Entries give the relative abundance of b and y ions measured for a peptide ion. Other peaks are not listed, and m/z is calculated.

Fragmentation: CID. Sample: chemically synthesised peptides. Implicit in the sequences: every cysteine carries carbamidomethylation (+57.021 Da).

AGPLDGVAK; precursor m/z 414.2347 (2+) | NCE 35
> 129.07:1 (b2)
> 147.11:1 (y1)
> 187.62:1 (y4++)
> 218.15:1 (y2)
> 226.12:1 (b3)
> 245.14:1 (y5++)
> 317.22:1 (y3)
> 339.20:2 (b4)
> 350.21:100 (y7++)
> 374.24:3 (y4)
> 378.72:9 (y8++)
> 454.23:2 (b5)
> 489.27:6 (y5)
> 511.25:1 (b6)
> 602.35:2 (y6)
> 610.32:1 (b7)
> 681.36:1 (b8)
> 699.40:5 (y7)
> 756.43:1 (y8)

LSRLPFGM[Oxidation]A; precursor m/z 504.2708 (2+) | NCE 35
> 201.12:3 (b2)
> 237.09:5 (y2)
> 284.18:1 (b5++)
> 294.11:11 (y3)
> 357.22:10 (b3)
> 357.72:1 (b6++)
> 386.23:2 (b7++)
> 404.21:1 (y7++)
> 441.18:5 (y4)
> 447.73:1 (y8++)
> 459.75:100 (b8++)
> 470.31:39 (b4)
> 538.23:36 (y5)
> 567.36:6 (b5)
> 651.32:10 (y6)
> 714.43:32 (b6)
> 771.45:13 (b7)
> 807.42:9 (y7)
> 894.45:5 (y8)
> 918.49:1 (b8)

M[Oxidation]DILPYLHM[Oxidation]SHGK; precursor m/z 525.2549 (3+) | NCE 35
> 171.10:1 (y3++)
> 204.13:1 (y2)
> 214.62:1 (y4++)
> 263.07:18 (b2)
> 288.13:1 (y5++)
> 341.19:5 (y3)
> 376.15:30 (b3)
> 413.21:5 (y7++)
> 428.23:4 (y4)
> 489.24:28 (b4)
> 494.74:14 (y8++)
> 500.25:7 (b8++)
> 543.26:100 (y9++)
> 573.77:2 (b9++)
> 575.26:5 (y5)
> 586.29:12 (b5)
> 617.29:29 (b10++)
> 685.82:7 (b11++)
> 712.32:6 (y6)
> 713.86:17 (y12++)
> 714.33:26 (b12++)
> 749.35:2 (b6)
> 825.40:2 (y7)
> 862.44:1 (b7)
> 988.47:1 (y8)
> 999.50:1 (b8)
> 1085.52:5 (y9)
> 1146.53:1 (b9)
> 1198.60:1 (y10)

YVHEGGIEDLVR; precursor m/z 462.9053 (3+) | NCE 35
> 175.12:23 (y1)
> 194.14:1 (y3++)
> 251.65:3 (y4++)
> 263.14:3 (b2)
> 265.12:1 (b4++)
> 274.19:35 (y2)
> 293.63:1 (b5++)
> 316.17:12 (y5++)
> 322.15:1 (b6++)
> 372.72:6 (y6++)
> 378.69:18 (b7++)
> 387.27:20 (y3)
> 400.20:8 (b3)
> 401.23:3 (y7++)
> 429.74:13 (y8++)
> 443.21:50 (b8++)
> 494.26:2 (y9++)
> 500.72:33 (b9++)
> 502.30:100 (y4)
> 529.24:4 (b4)
> 557.26:13 (b10++)
> 562.79:11 (y10++)
> 586.26:1 (b5)
> 606.80:4 (b11++)
> 612.32:3 (y11++)
> 631.34:65 (y5)
> 643.28:16 (b6)
> 744.43:1 (y6)
> 756.37:41 (b7)
> 801.45:1 (y7)
> 858.47:1 (y8)
> 885.41:6 (b8)
> 1000.44:4 (b9)
> 1113.52:1 (b10)

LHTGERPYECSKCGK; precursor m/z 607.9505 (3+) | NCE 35
> 204.13:1 (y2)
> 205.11:1 (b4++)
> 246.63:1 (y4++)
> 251.15:24 (b2)
> 290.15:3 (y5++)
> 347.69:1 (b6++)
> 352.20:3 (b3)
> 364.16:2 (y3)
> 370.16:1 (y6++)
> 396.21:1 (b7++)
> 409.22:1 (b4)
> 477.74:1 (b8++)
> 492.26:1 (y4)
> 516.22:1 (y8++)
> 538.26:1 (b5)
> 542.26:1 (b9++)
> 564.74:31 (y9++)
> 579.29:1 (y5)
> 642.79:2 (y10++)
> 665.80:1 (b11++)
> 694.36:1 (b6)
> 729.84:2 (b12++)
> 735.83:27 (y12++)
> 739.32:2 (y6)
> 786.35:100 (y13++)
> 791.42:2 (b7)
> 809.86:1 (b13++)
> 838.37:7 (b14++)
> 868.37:1 (y7)
> 954.48:1 (b8)
> 1031.43:1 (y8)
> 1083.52:1 (b9)
> 1128.48:1 (y9)
> 1330.58:1 (b11)
> 1470.65:1 (y12)

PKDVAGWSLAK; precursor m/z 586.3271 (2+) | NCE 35
> 218.15:5 (y2)
> 226.15:23 (b2)
> 256.15:1 (b5++)
> 331.19:3 (y6++)
> 331.23:3 (y3)
> 341.18:15 (b3)
> 416.24:1 (y8++)
> 418.27:13 (y4)
> 421.21:2 (b8++)
> 440.25:19 (b4)
> 477.76:2 (b9++)
> 511.29:30 (b5)
> 513.27:2 (b10++)
> 537.80:38 (y10++)
> 568.31:35 (b6)
> 604.35:7 (y5)
> 661.37:40 (y6)
> 732.40:51 (y7)
> 754.39:14 (b7)
> 831.47:24 (y8)
> 841.42:5 (b8)
> 946.50:100 (y9)
> 954.50:9 (b9)
> 1025.54:17 (b10)
> 1074.59:6 (y10)

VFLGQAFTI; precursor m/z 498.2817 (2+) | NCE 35
> 233.15:23 (y2)
> 247.14:6 (b2)
> 360.23:10 (b3)
> 380.22:26 (y3)
> 451.26:59 (y4)
> 545.31:100 (b5)
> 579.31:1 (y5)
> 616.35:30 (b6)
> 636.34:12 (y6)
> 749.42:5 (y7)
> 763.41:34 (b7)
> 864.46:33 (b8)

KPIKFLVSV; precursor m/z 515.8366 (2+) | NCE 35
> 205.12:39 (y2)
> 226.15:9 (b2)
> 304.19:6 (y3)
> 307.70:1 (b5++)
> 339.24:19 (b3)
> 403.26:2 (y7++)
> 413.78:33 (b7++)
> 417.27:5 (y4)
> 451.79:56 (y8++)
> 457.30:100 (b8++)
> 467.33:7 (b4)
> 564.34:4 (y5)
> 614.40:4 (b5)
> 692.43:12 (y6)
> 727.49:15 (b6)
> 805.52:13 (y7)
> 826.55:71 (b7)
> 902.57:75 (y8)
> 913.59:20 (b8)

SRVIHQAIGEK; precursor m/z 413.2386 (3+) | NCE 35
> 138.58:1 (y2++)
> 147.11:14 (y1)
> 167.09:1 (y3++)
> 172.11:1 (b3++)
> 223.63:1 (y4++)
> 244.14:3 (b2)
> 259.15:1 (y5++)
> 276.16:2 (y2)
> 297.18:56 (b5++)
> 323.18:8 (y6++)
> 333.18:19 (y3)
> 343.21:5 (b3)
> 361.21:100 (b6++)
> 391.71:21 (y7++)
> 396.73:78 (b7++)
> 446.26:24 (y4)
> 448.25:2 (y8++)
> 453.27:19 (b8++)
> 456.29:35 (b4)
> 481.78:20 (b9++)
> 497.79:5 (y9++)
> 517.30:51 (y5)
> 546.30:44 (b10++)
> 593.35:59 (b5)
> 645.36:32 (y6)
> 721.41:3 (b6)
> 782.42:1 (y7)
> 792.45:4 (b7)
> 895.50:1 (y8)
> 905.53:1 (b8)
> 962.55:1 (b9)

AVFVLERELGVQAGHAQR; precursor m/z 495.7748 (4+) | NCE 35
> 171.10:3 (y4+++)
> 171.11:3 (b2)
> 175.12:1 (y1)
> 256.47:1 (y7+++)
> 289.49:1 (y8+++)
> 303.18:1 (y2)
> 308.50:1 (y9+++)
> 318.18:1 (b3)
> 320.17:1 (y6++)
> 346.19:1 (y10+++)
> 374.21:1 (y3)
> 384.20:1 (y7++)
> 389.21:1 (y11+++)
> 408.24:1 (b7++)
> 417.25:1 (b4)
> 433.73:1 (y8++)
> 441.24:1 (y12+++)
> 462.24:15 (y9++)
> 472.76:3 (b8++)
> 484.26:6 (y13+++)
> 511.27:1 (y4)
> 518.79:2 (y10++)
> 521.95:11 (y14+++)
> 529.31:5 (b9++)
> 530.33:2 (b5)
> 554.97:11 (y15+++)
> 557.82:1 (b10++)
> 559.97:1 (b16+++)
> 583.31:2 (y11++)
> 604.00:100 (y16+++)
> 607.35:1 (b11++)
> 637.02:1 (y17+++)
> 639.33:1 (y6)
> 659.38:1 (b6)
> 661.36:1 (y12++)
> 706.90:1 (b13++)
> 725.88:1 (y13++)
> 735.41:1 (b14++)
> 767.39:1 (y7)
> 782.42:1 (y14++)
> 803.94:1 (b15++)
> 815.48:1 (b7)
> 866.46:1 (y8)
> 905.49:1 (y16++)
> 944.52:2 (b8)
> 1057.60:1 (b9)
> 1114.63:1 (b10)